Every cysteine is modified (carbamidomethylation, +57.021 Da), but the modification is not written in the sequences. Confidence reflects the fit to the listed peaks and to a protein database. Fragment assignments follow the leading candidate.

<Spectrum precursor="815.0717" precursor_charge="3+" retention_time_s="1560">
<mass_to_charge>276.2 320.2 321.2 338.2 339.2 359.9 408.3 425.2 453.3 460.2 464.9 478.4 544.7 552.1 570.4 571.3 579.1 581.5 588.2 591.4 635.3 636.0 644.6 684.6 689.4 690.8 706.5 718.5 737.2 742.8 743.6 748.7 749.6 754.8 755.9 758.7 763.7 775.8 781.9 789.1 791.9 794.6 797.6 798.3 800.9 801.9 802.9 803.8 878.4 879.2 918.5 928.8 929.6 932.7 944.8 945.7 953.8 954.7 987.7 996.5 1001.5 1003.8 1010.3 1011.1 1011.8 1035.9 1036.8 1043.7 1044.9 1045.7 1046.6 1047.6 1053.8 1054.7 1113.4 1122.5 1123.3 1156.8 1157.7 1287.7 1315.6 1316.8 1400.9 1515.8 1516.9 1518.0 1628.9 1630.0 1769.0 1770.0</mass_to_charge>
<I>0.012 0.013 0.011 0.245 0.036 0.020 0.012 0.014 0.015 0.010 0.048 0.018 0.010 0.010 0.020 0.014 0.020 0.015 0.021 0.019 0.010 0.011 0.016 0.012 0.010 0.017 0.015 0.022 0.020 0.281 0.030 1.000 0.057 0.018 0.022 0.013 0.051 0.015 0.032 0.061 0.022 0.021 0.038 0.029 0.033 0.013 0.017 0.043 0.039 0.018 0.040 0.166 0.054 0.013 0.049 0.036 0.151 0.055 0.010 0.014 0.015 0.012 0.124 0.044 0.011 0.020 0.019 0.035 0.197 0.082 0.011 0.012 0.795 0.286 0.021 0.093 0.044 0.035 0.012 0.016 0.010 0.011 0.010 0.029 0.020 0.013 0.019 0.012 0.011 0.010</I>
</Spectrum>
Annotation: 718.5 (y5), 359.9 (y5²⁺), 464.9 (y7²⁺), 1043.7 (y8), 1156.8 (y9), 763.7 (y12²⁺), 878.4 (y14²⁺), 1010.3 (y16²⁺), 1122.5 (y18²⁺), 748.7 (y18³⁺), 918.5 (b8), 1515.8 (b13), 797.6 (y6-H2O), 742.8 (y18-H2O³⁺), 570.4 (b5-H2O), 338.2 (y2 or b3), 928.8 (y15²⁺ or y7), 1044.9 (b18-H2O²⁺ or y17-H2O²⁺), 1053.8 (y17²⁺ or b18²⁺), 1157.7 (y9+i), 1516.9 (b13+i)
Matches:
* TVHSYTNDQQILDLPHKDYR | 0.99
Modified residues: none; Bond coverage: 8 of 19; Organism: Bacillus subtilis; Specificity: one end was not made by the enzyme

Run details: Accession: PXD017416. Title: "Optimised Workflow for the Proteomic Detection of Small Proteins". Sampled organism(s): Bacillus subtilis subsp. subtilis str. 168. Experimental condition: strain: 168 trp+; material: cells (intracellular proteins); extract: Arg-C digest; method: LTQ Orbitrap Elite, CID. Fragmentation method: CID. Low-resolution MS/MS; allow 0.5 m/z on fragment masses.